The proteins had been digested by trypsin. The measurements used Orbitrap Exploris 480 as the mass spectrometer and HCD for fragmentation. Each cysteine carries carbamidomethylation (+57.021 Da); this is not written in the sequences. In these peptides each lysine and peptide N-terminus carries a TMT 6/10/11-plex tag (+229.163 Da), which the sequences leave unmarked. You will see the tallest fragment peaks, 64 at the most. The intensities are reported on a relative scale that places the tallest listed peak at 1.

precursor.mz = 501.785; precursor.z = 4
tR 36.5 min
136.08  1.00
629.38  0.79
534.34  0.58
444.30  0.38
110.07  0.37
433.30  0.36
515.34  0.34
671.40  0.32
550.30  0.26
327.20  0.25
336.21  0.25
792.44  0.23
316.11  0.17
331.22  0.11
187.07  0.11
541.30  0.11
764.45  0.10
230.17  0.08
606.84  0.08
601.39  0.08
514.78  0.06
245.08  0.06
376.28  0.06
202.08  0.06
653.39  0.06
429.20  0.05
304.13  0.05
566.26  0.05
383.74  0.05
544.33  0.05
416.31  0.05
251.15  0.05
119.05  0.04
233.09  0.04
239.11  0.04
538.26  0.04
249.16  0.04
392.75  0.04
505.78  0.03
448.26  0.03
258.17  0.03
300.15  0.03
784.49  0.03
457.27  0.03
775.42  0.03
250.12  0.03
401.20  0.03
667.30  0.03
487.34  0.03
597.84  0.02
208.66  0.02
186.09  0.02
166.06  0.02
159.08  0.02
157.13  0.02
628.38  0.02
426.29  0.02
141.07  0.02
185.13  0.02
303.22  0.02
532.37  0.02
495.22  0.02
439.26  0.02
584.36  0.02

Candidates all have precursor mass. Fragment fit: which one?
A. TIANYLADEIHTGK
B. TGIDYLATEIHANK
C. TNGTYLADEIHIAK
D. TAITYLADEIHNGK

Candidate A.

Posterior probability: 0.99
Fragment matches:
376.28: y1
433.30: y2
534.34: y3
671.40: y4
336.21: y4++
784.49: y5
392.75: y5++
457.27: y6++
514.78: y7++
550.30: y8++
606.84: y9++
331.22: b1
444.30: b2
515.34: b3
629.38: b4
792.44: b5
653.39: y4-H2O
327.20: y4-H2O++
383.74: y5-H2O++
448.26: y6-H2O++
505.78: y7-H2O++
541.30: y8-H2O++
597.84: y9-H2O++
426.29: b2-H2O
775.42: b5-NH3
303.22: a1
416.31: a2
487.34: a3
601.39: a4
764.45: a5
141.07: int. TG-H2O
157.13: int. IA-CO
159.08: int. TG
185.13: int. IA
186.09: int. AN
187.07: int. AD
239.11: int. HT
245.08: int. DE
251.15: int. IH
300.15: int. LAD
316.11: int. ADE
429.20: int. LADE
495.22: int. DEIH
110.07: imm(H)
136.08: imm(Y)
230.17: whole tag